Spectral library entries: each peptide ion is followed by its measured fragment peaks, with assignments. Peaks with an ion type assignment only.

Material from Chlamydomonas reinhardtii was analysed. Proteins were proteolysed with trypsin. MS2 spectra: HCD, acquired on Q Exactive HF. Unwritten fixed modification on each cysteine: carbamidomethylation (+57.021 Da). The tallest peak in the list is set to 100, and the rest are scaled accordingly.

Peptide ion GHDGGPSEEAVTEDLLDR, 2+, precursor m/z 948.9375
158.09 10 y1-NH3
167.09 45 a2
175.12 68 y1
195.09 100 b2
201.12 5 VT internal
229.12 6 DL internal
253.09 16 HD internal
273.12 9 y2-NH3
290.15 5 y2
292.10 23 b3-H2O
310.12 26 b3
330.13 5 EEA internal
346.13 7 SEE internal
367.14 9 b4
396.16 5 a5
403.23 5 y3
424.16 10 b5
516.31 44 y4
631.34 8 y5
861.42 10 y7
960.50 5 y8
1031.54 13 y9
1160.59 8 y10
1473.71 11 y13
1474.71 12 y13 M+1
1587.77 20 y15
1702.77 12 y16
Estimated confidence: 99%

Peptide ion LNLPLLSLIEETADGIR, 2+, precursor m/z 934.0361
143.12 7 GI-CO internal
155.08 4 TA-H2O internal
158.09 8 y1-NH3
171.11 4 GI internal
173.09 4 TA internal
173.13 4 LS-CO internal
175.12 39 y1
183.11 21 LS-H2O internal
183.15 62 LP-CO internal
200.14 16 a2
201.12 9 LS internal
211.11 22 b2-NH3
211.14 75 LP internal
228.13 94 b2
296.20 16 LLS-H2O internal
314.21 7 LLS internal
324.23 26 LPL internal
325.19 7 NLP internal
328.20 6 y3-NH3
341.22 10 b3
345.22 100 y3
411.26 10 PLLS internal
421.24 6 b4-NH3
438.27 6 b4
524.35 5 PLLSL internal
531.29 5 y5
551.36 4 b5
632.34 13 y6
761.38 13 y7
872.42 4 y8-H2O
890.42 23 y8
1003.50 28 y9
1116.59 17 y10
1185.62 4 y11-H2O
1203.62 48 y11
1316.70 23 y12
1429.79 9 y13
1526.85 34 y14
Estimated confidence: 99%